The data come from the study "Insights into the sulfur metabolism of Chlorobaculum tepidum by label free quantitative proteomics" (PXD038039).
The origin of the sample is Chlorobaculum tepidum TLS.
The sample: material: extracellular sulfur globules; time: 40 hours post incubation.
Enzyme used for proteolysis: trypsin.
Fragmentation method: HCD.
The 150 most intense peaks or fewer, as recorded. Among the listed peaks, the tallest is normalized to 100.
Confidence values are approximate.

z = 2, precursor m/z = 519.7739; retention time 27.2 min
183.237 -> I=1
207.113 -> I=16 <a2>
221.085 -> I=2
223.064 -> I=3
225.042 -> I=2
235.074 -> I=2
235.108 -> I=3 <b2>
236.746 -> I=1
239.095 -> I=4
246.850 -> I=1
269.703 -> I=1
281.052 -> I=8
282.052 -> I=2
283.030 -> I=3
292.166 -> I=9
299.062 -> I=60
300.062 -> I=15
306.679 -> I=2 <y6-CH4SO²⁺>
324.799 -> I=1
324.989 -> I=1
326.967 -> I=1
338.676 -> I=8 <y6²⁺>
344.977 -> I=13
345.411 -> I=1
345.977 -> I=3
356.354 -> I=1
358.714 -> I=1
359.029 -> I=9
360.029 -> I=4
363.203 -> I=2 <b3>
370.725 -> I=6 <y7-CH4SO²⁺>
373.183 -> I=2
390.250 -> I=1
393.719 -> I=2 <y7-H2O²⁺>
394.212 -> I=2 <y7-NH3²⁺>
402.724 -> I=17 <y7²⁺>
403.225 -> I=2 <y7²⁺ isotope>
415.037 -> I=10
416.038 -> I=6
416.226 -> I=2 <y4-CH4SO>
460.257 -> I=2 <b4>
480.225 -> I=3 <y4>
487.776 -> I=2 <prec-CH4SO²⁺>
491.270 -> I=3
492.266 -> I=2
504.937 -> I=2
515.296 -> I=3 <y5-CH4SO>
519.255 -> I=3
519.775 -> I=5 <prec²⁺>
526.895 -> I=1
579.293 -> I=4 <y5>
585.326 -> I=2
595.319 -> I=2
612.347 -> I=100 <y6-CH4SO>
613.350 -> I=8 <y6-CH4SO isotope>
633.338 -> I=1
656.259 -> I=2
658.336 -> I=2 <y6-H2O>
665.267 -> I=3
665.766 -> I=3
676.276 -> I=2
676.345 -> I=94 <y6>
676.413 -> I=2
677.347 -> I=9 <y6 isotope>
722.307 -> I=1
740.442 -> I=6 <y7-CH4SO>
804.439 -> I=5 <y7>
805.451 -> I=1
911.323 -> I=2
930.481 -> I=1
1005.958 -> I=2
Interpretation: AYKPVTM[+15.9949]GR
Certainty: good, 95%
Alternative assignments: none
Modified residues: oxidation on M7 | Calculated mass: 1037.5328 Da | Matched intensity: 60% | Cleavages seen: 4 of 8 | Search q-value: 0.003 | From protein: succinate dehydrogenase (CT2042, Q8KAV9) | Protein's organism: Chlorobaculum tepidum | Measured neutral mass: 1037.533 Da | Specificity: one end was not made by the enzyme | Order taken from the database: A1-Y2, T6-R9